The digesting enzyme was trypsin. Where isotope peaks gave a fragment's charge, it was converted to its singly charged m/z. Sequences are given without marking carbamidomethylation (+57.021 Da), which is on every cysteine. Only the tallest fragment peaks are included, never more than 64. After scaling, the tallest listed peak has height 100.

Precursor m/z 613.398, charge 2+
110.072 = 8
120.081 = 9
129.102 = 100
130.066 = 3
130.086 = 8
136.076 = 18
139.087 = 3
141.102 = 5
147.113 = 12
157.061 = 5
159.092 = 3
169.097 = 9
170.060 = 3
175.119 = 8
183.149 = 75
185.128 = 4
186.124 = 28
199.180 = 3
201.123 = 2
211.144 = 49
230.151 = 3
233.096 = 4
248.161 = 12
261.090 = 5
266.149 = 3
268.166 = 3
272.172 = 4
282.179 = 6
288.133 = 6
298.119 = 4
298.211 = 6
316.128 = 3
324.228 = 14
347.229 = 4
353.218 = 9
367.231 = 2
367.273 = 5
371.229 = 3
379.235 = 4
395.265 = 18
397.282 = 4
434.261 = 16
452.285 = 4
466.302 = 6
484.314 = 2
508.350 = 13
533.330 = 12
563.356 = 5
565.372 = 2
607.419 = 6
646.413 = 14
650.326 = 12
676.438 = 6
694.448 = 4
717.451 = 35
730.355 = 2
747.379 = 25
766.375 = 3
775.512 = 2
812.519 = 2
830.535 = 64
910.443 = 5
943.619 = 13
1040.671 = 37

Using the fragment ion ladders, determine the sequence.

Precursor m/z = 613.398, charge = 2+, neutral mass = 1224.781 Da.

y series, reading in from the C-terminus, initial value water plus a proton (19.018):
y1 147.113: +128.095 = K
y2 248.161: +101.048 = T
y3 347.229: +99.068 = V
y4 434.261: +87.032 = S
y5 533.330: +99.069 = V
y6 646.413: +113.083 = L/I
y7 717.451: +71.038 = A
y8 830.535: +113.084 = L/I
y9 943.619: +113.084 = L/I
y10 1040.671: +97.052 = P
How far from the last y ion to MH+? 185.12 = tentatively G + K, order unknown

These singly charged ions give only part of the sequence: [gap 185.12]PLLALVSVTK. Read L as L or I.

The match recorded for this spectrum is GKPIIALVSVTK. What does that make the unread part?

- GK: calculated 185.116, observed 185.12
Peptide mass: 1224.781 Da (calculated).

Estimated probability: 99%
Annotation:
y1: 147.113
y2: 248.161
y3: 347.229
y4: 434.261
y5: 533.330
y6: 646.413
y7: 717.451
y8: 830.535
y9: 943.619
y10: 1040.671
b2: 186.124
y1-H2O: 129.102
y1-NH3: 130.086
y2-H2O: 230.151
y8-H2O: 812.519
b2-NH3: 169.097
b3-NH3: 266.149
b4-NH3: 379.235
b6-NH3: 563.356
b6-NH3²⁺: 282.179
b7-NH3: 676.438
b8-NH3: 775.512
int IIA: 298.211
int PII: 324.228
int ALVS: 371.229
int PIIA: 395.265
int IALV: 397.282
int PIIAL: 508.350
int PIIALV: 607.419